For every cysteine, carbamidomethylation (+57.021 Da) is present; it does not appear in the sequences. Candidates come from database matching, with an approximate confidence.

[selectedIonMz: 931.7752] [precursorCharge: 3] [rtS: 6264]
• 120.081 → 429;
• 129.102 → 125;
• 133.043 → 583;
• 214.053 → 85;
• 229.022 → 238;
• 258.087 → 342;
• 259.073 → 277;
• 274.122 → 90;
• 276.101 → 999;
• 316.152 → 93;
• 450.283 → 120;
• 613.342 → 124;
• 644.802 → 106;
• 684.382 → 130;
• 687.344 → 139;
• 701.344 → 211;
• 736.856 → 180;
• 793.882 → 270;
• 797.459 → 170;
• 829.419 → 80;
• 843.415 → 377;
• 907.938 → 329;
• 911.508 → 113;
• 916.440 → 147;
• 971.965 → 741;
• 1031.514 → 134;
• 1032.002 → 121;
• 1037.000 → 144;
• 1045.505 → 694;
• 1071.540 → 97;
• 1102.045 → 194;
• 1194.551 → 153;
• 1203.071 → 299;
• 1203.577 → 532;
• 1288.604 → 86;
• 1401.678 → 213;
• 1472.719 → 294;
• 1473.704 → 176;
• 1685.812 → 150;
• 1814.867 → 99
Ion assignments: 276.101 [y2 +CP]; 450.283 [b4]; 613.342 [b5 +Y]; 684.382 [b6 +A]; 797.459 [b7 +L]; 911.508 [b8 +N]; 1071.540 [b9 +C]; 1288.604 [b11 +CG]; 644.802 [b11^2+]; 1401.678 [b12 +L]; 701.344 [b12^2+]; 1472.719 [b13 +A]; 736.856 [b13^2+]; 793.882 [b15^2+ +GG]; 1685.812 [b16 +V]; 843.415 [b16^2+]; 1814.867 [b17 +E]; 907.938 [b17^2+]; 971.965 [b18^2+ +Q]; 1045.505 [b19^2+ +F]; 1102.045 [b20^2+ +I]; 1203.071 [b22^2+ +SD]; 1037.000 [b19-17^2+]; 1194.551 [b22-17^2+]; 274.122 [internal IC]; 316.152 [internal ISD]; 120.081 [F immonium]; 133.043 [C(cam) immonium]; 1203.577 [b22^2+ isotope]
Top candidate: KAIHYALNCCGLAGGVEQFISDICP (99%)
Modifications: only the fixed ones | Formula: C121H189N33O37S3 | Monoisotopic mass: 2792.3084 Da | Backbone bonds with an ion: 17 of 24 | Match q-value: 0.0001 | Organism: Homo sapiens | Order taken from the database: K1-H4, C10-G11, S21-D22, C24-P25

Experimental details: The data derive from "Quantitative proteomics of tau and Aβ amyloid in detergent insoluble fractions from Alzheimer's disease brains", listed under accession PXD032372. Sampled organism(s): Homo sapiens. Sample details: material: frontal cortex; clinical group: Alzheimer's disease. The protein sample was treated with Lys-N for digestion. Precursors were fragmented using HCD; instrument: Orbitrap Eclipse.